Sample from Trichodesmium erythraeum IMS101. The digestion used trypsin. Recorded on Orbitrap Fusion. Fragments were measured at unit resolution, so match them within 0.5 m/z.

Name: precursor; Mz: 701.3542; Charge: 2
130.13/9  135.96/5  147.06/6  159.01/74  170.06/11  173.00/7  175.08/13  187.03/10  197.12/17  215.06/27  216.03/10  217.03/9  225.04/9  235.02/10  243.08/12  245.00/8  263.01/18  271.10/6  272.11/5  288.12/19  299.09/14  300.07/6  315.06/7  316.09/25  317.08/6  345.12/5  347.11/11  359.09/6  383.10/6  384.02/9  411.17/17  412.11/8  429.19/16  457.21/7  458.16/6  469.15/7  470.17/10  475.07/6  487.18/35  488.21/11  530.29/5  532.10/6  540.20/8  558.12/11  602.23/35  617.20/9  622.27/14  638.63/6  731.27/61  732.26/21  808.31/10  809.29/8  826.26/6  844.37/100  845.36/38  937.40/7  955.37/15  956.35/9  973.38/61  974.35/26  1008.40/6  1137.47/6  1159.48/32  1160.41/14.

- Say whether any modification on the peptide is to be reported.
  No.

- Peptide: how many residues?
  The peptide is 11 residues long.

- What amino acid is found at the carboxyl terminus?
  R, that is, arginine.

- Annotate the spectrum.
  844.37 y7; 159.01 imm W; 973.38 y8; 731.27 y6; 845.36 y7 isotope; 487.18 y4; 602.23 y5; 1159.48 y9; 215.06 a2; 974.35 y8 isotope; 732.26 y6 isotope; 288.12 y2; 411.17 b3-H2O; 429.19 b3; 955.37 y8-H2O; 1160.41 y9 isotope; 175.08 y1; 243.08 b2; 558.12 b4; 488.21 y4 isotope; 470.17 y4-NH3; 225.04 b2-H2O; 540.20 b4-H2O; 469.15 y4-H2O; 359.09 y3; 271.10 y2-NH3; 826.26 y7-H2O; 530.29 a4

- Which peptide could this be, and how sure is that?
  ELWELEDQALR (confidence 0.99)